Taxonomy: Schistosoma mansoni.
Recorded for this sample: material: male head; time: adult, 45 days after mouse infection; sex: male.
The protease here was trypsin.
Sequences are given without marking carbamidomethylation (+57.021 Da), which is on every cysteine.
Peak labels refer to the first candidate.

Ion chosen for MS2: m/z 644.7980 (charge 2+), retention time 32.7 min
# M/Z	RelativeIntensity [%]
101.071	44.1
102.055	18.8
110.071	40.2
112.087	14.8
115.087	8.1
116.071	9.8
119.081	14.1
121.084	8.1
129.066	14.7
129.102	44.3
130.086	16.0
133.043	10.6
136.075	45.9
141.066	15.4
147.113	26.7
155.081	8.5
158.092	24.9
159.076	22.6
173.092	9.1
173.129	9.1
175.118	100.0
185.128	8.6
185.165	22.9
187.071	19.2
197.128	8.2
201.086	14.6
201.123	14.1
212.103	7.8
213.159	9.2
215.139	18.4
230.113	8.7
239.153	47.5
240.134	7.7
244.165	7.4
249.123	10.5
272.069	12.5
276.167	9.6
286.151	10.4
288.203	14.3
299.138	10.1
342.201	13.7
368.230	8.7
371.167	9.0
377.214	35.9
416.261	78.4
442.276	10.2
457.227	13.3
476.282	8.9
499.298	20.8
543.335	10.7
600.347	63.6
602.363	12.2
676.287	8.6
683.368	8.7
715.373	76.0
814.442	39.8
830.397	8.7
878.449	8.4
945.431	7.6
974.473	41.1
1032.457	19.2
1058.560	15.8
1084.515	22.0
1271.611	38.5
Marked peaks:
* 175.118 = y1
* 288.203 = y2
* 442.276 = y4
* 499.298 = y5
* 600.347 = y6
* 715.373 = y7
* 814.442 = y8
* 974.473 = y9
* 187.071 = b2
* 158.092 = y1-NH3
* 368.230 = y3-NH3
* 1084.515 = y10-H2O
* 159.076 = a2
* 212.103 = int GGP
* 101.071 = imm(Q)
* 112.087 = imm(R-NH3)
* 133.043 = imm(C(cam))
Candidate peptides:
1. GQ[Deamidated]QCVDTGGPIR (confident)
Modified residues: deamidation on Q2
Molecular formula: C51H85N17O20S
Monoisotopic mass: 1287.5877 Da
Matched intensity: 40%
Bonds covered: 9 of 11
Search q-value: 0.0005
Precursor neutral mass: 1287.581 Da
Residues the ladder does not order: G1-Q2, G9-P10